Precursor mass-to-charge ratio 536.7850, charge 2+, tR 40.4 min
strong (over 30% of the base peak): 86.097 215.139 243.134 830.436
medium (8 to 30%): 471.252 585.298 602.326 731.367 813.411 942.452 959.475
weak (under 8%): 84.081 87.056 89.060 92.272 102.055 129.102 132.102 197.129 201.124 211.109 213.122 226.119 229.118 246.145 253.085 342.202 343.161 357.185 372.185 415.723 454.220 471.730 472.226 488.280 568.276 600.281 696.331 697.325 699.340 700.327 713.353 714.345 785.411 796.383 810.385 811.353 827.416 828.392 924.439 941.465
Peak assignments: y(1) +L at 132.102 | y(2) +N at 246.145 | y(4) +KN at 488.280 | y(5) +N at 602.326 | y(6) +E at 731.367 | y(7) +V at 830.436 | y(7)++ at 415.723 | y(8) +E at 959.475 | b(2) +IE at 243.134 | b(3) +V at 342.202 | b(4) +E at 471.252 | b(7) +NKN at 827.416 | b(8) +N at 941.465 | y(2)-NH3 at 229.118 | y(3)-NH3 at 343.161 | y(6)-H2O at 713.353 | y(6)-NH3 at 714.345 | y(6)-H2O++ at 357.185 | y(7)-NH3 at 813.411 | y(8)-NH3 at 942.452 | y(8)-NH3++ at 471.730 | b(7)-NH3 at 810.385 | b(8)-NH3 at 924.439 | a(2) at 215.139 | ENK internal at 372.185 | imm. K-NH3 at 84.081 | imm. L/I at 86.097 | imm. N at 87.056 | imm. E at 102.055
Assignment: IEVENKNNL, high, 99%
Modified residues: none; Precursor error: -0.6 ppm; Explained intensity: 87%; Cleavages seen: 7 of 8; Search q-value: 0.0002; From protein: UBX domain-containing protein 2A (UBXN2A, P68543); Species: Homo sapiens; Observed mass: 1071.555 Da

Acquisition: The sample comes from Homo sapiens. Recorded for this sample: strain: HMy2.C1R transfected with HLA-B*40:02; material: B lymphoblastoid cells; extract: HLA class I-bound peptides (W6/32 immunoaffinity, acid elution). There was no protease digestion in this experiment. Acquired on Q Exactive with HCD.